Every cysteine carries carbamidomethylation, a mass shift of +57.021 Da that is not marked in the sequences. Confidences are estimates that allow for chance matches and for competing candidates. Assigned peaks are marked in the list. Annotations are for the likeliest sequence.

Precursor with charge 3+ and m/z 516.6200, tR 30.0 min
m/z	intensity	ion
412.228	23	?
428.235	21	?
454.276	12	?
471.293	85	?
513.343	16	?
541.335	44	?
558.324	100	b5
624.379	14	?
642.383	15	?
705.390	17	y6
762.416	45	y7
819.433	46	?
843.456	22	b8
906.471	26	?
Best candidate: QSKLTVEGFVQPSK
Confidence: 0.60
Lower-ranked matches: nothing close
Measured neutral mass: 1546.838 Da

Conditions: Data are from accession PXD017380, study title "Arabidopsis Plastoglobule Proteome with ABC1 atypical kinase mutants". The biological material was derived from Arabidopsis thaliana. Sample details: strain: Col-0; time: 2.5 weeks growth; medium: soil, 16 hour photoperiod. Digestion was done with trypsin. Note that the instrument was Q Exactive.